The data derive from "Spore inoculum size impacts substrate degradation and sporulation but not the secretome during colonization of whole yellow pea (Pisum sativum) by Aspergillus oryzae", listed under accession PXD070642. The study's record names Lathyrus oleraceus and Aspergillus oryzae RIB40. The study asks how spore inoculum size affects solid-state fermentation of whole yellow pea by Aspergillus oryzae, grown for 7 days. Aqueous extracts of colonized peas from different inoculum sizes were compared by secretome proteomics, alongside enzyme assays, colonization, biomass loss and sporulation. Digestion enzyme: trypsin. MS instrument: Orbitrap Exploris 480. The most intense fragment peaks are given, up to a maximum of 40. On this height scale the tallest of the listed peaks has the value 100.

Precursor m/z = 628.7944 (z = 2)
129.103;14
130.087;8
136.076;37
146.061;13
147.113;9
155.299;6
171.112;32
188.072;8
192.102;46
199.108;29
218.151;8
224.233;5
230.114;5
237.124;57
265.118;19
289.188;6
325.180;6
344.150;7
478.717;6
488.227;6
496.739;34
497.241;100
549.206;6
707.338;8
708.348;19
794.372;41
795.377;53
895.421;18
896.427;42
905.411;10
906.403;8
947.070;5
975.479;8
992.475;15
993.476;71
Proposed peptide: YTPTSGMTEAAK
Confidence: 99%
Chemical formula: C53H85N13O20S | Monoisotopic mass: 1255.5755 Da | Matched intensity: 36% | Bond coverage: 7 of 11 | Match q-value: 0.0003 | Protein match: Probable beta-glucosidase A (bglA, Q2UUD6) | Protein positions: 673-684 | Organism: Aspergillus oryzae | Precursor neutral mass: 1255.574 Da
Labelled peaks:
y1: 147.113
y2: 218.151
y3: 289.188
y7: 707.338
y8: 794.372
y9: 895.421
y10: 992.475
y10^2+: 496.739
b2: 265.118
y1-18: 129.103
y1-17: 130.087
y10-17^2+: 488.227
a2: 237.124
imm Y: 136.076